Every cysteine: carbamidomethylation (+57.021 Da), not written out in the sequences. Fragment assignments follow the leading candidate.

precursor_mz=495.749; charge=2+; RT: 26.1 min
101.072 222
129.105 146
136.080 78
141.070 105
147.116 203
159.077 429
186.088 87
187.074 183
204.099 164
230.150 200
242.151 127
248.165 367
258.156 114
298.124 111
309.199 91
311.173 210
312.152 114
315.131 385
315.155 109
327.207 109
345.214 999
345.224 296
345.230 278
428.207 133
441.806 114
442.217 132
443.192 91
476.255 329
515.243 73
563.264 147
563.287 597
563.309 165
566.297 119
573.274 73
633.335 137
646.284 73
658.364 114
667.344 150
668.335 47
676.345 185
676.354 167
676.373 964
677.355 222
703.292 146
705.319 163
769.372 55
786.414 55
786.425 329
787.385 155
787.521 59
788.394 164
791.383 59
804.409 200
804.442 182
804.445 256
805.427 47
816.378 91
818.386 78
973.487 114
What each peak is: 147.116 -> y1 +K, 248.165 -> y2 +T, 345.214 -> y3 +P, 476.255 -> y4 +M, 563.287 -> y5 +S, 676.373 -> y6 +L, 804.442 -> y7 +Q, 187.074 -> b2 +DA, 315.131 -> b3 +Q, 428.207 -> b4 +L, 515.243 -> b5 +S, 646.284 -> b6 +M, 230.150 -> y2-H2O, 327.207 -> y3-H2O, 658.364 -> y6-H2O, 786.414 -> y7-H2O, 159.077 -> a2, 242.151 -> QL internal, 101.072 -> immonium Q
Match: DAQLSMPTK - 99%
Modified residues: none
Elemental formula: C41H71N11O15S
Share of listed intensity explained: 51%
Source protein: Collagen alpha-1(V) chain (Col5a1, O88207)
Protein positions: 80-88
Measured neutral mass: 989.483 Da
Residues the ladder does not order: D1-A2

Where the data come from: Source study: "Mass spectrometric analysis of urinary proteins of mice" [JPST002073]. Sampled organism(s): Mus musculus. Experimental condition: material: urine. Digestion of the proteins employed trypsin. The mass spectrometer used for acquisition was TripleTOF 5600.